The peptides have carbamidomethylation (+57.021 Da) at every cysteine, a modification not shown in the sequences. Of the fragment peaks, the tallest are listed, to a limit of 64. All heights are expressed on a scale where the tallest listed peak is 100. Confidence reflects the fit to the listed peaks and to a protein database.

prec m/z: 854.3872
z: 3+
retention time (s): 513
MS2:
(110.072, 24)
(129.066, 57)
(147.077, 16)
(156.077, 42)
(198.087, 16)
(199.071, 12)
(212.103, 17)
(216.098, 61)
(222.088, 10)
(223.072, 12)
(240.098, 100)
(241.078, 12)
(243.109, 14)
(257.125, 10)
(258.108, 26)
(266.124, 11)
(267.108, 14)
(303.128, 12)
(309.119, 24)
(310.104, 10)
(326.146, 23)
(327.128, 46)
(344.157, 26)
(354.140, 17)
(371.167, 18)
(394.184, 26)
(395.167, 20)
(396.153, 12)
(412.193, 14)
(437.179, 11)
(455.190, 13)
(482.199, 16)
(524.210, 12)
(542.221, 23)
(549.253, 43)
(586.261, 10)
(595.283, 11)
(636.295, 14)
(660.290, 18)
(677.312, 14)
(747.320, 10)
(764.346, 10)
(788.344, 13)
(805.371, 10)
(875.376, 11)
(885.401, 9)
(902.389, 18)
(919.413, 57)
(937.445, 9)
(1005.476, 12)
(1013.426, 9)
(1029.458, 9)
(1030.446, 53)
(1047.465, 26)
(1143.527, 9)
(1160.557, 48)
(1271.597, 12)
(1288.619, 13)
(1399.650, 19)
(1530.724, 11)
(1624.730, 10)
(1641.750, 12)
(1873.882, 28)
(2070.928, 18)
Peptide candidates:
  EQSQSQSQQNQQLQNQQHQQH, 99%
Mods: none; Chemical formula: C100H157N39O41; Cleavages seen: 12 of 20; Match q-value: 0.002; Peptide ends: one end was not made by the enzyme; Residues whose order the peaks leave open: E1-Q2, S3-Q6, S7-Q9, N10-Q11
Peak labels: y1 156.077, y3 412.193, y4 549.253, y5 677.312, y6 805.371, y7 919.413, y8 1047.465, y9 1160.557, y10 1288.619, y12 1530.724, y15 1873.882, y15(2+) 937.445, b2 258.108, y2-18 266.124, y2-17 267.108, y3-18 394.184, y3-17 395.167, y3-17(2+) 198.087, y5-17 660.290, y6-17 788.344, y7-17 902.389, y8-17 1030.446, y9-17 1143.527, y10-17 1271.597, y10-17(2+) 636.295, y11-17 1399.650, y13-17 1641.750, y14-17(2+) 885.401, y17-18 2070.928, b2-18 240.098, b2-17 241.078, b3-18 327.128, b4-18 455.190, b5-18 542.221, b9-18 1013.426, b14-18 1624.730, internal QS 216.098, internal QN 243.109, internal QQ 257.125, internal SQS 303.128, internal QSQ-18 326.146, internal QSQ 344.157, internal QQN 371.167, imm H 110.072

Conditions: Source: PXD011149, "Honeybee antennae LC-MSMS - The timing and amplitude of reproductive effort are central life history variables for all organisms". Taxonomy: Apis mellifera. The protease here was trypsin. Instrument: Q Exactive.